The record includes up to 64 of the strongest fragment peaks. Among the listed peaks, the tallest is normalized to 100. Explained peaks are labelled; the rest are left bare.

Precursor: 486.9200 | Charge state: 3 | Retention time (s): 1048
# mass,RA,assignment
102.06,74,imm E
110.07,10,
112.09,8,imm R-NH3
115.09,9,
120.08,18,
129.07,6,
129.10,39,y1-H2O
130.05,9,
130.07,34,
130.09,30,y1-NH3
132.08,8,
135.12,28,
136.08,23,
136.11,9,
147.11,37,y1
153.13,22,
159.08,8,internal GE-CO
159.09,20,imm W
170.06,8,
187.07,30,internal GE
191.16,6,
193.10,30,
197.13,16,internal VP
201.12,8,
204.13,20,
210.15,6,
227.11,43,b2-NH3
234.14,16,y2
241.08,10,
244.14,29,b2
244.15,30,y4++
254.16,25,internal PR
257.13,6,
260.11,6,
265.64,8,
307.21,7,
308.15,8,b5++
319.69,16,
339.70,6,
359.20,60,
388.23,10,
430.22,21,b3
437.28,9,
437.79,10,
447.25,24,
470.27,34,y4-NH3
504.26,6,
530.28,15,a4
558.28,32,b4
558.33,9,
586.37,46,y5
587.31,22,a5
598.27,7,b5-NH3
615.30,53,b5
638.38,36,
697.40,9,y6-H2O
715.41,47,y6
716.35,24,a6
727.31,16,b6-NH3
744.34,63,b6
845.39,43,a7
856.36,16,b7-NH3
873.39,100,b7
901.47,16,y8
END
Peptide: SRWQGEEVPRSK
Confidence in the match: 99%
Modifications: none
Mass error: +0.4 ppm
Share of listed intensity explained: 67%
Protein match: LIM domain and actin-binding protein 1 (Lima1, Q9ERG0)
Protein positions: 650-661
Observed mass: 1457.738 Da
Stretches of unproven order: S1-R2, P9-R10

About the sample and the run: Derived from Mus musculus. Experimental condition: treatment: germ-free. Enzyme used for proteolysis: trypsin. The spectra were recorded with HCD fragmentation.